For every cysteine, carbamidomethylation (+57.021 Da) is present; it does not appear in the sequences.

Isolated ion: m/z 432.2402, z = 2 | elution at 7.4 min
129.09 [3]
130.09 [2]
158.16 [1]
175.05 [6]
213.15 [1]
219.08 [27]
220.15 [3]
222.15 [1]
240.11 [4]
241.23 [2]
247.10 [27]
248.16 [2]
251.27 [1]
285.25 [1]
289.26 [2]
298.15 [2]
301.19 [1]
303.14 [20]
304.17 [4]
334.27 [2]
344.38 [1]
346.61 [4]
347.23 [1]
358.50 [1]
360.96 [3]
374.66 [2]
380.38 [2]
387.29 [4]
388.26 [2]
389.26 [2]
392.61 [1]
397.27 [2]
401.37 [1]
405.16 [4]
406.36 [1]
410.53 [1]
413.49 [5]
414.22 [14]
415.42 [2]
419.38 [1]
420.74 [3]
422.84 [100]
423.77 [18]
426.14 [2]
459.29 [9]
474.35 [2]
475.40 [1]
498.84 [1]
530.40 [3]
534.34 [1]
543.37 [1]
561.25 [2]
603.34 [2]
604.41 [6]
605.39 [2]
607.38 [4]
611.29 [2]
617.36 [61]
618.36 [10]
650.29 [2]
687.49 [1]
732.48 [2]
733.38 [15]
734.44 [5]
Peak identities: 175.05 (y1 +R), 303.14 (y2 +Q), 459.29 (y4 +GV), 530.40 (y5 +A), 617.36 (y6 +S), 247.10 (b2 +FV), 334.27 (b3 +S), 405.16 (b4 +A), 387.29 (b4-H2O), 219.08 (a2), 422.84 (precursor-H2O++), 618.36 (y6 iso1)
Top hit: FVSAGVQR
Confidence: very strong, 99%
Molecular formula: C38H62N12O11 | Theoretical neutral mass: 862.4661 Da | Precursor mass error: -0.3 ppm | Explained intensity: 65% | Neutral mass: 862.466 Da | Order not shown by the fragments: F1-V2, G5-V6

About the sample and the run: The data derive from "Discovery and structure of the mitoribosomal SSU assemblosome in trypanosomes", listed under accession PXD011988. Sample species: Trypanosoma brucei brucei TREU927. Reduction (TCEP), alkylation (iodoacetamide), Lys-C and trypsin digestion, Sep-Pak tC18 cleanup; LC-MS/MS on LTQ Orbitrap Elite, 120,000 resolution MS1, ion trap fragmentation. Experimental condition: strain: TREU927; material: affinity-purified mitoribosomal small subunit assembly intermediate. Digest: trypsin. Run on LTQ Orbitrap Elite. MS2 resolution: low (0.5 m/z tolerance).